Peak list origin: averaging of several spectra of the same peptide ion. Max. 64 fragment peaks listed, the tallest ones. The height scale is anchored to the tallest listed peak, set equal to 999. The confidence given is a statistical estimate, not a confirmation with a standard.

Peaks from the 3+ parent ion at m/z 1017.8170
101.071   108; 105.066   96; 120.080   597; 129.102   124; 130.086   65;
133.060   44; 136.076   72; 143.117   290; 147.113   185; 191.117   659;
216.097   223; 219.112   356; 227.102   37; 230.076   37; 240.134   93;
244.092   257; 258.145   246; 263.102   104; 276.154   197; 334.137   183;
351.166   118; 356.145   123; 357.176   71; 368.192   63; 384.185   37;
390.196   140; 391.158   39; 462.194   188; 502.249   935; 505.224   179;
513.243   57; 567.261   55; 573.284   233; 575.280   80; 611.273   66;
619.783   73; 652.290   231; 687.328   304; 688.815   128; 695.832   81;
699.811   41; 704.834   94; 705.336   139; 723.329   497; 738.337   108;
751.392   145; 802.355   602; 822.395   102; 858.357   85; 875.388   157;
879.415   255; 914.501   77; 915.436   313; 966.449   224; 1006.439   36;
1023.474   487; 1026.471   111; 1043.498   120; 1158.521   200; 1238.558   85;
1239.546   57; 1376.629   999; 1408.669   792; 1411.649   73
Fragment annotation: 147.113 -> y1 | 276.154 -> y2 | 390.196 -> y3 | 505.224 -> y4 | 652.290 -> y5 | 723.329 -> y6 | 822.395 -> y7 | 879.415 -> y8 | 966.449 -> y9 | 1023.474 -> y10 | 1238.558 -> y12 | 619.783 -> y12^2 | 1408.669 -> y14 | 704.834 -> y14^2 | 1043.498 -> b20^2 | 129.102 -> y1-18 | 130.086 -> y1-17 | 258.145 -> y2-18 | 1006.439 -> y10-17 | 567.261 -> y11-18^2 | 611.273 -> y12-17^2 | 695.832 -> y14-18^2 | 334.137 -> AFD internal | 101.071 -> imm(Q) | 120.080 -> imm(F) | 136.076 -> imm(Y) | 705.336 -> y14^2+i | 1239.546 -> y12+i
Candidate: FVVQYATDSMTSQGKGLSQGSGVAFDNEK
Match probability: 0.90
Bonds covered: 12 of 28
Protein's organism: Escherichia coli
Residues whose order the peaks leave open: F1-K15, G16-L17, S18-Q19

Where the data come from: This one is from Escherichia coli. For these spectra the fragmentation method was HCD.